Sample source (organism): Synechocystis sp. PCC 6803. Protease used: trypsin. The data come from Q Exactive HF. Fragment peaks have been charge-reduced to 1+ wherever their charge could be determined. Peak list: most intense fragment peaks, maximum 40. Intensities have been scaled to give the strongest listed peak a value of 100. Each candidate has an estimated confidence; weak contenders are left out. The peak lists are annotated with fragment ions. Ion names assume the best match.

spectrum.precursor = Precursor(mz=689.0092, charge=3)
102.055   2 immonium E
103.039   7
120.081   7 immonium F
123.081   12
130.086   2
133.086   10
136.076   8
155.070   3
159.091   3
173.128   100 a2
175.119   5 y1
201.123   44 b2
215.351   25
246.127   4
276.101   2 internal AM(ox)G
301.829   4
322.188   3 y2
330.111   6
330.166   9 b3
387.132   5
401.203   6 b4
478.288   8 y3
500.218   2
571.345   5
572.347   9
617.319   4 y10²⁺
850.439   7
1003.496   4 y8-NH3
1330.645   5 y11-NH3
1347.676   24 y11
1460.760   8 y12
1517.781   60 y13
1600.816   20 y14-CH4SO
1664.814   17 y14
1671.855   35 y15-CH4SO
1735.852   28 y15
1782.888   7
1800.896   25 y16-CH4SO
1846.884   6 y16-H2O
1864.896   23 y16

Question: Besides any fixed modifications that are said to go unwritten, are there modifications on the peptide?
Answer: Yes. The peptide carries the following: oxidation on M5.

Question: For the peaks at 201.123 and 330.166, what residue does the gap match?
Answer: The gap equals 129.043 and corresponds to glutamate (E), which has a residue mass of 129.043.

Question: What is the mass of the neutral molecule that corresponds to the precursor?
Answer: In daltons, 2064.006, from (m/z − 1.00728) × 3.

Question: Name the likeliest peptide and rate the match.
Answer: SLEAM(ox)GINNVQELGDRFR
Chance of being right: 0.99
Close rivals: none close

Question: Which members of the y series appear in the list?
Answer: y1, y2, y3, y10, y11, y12, y13, y14, y15 and y16.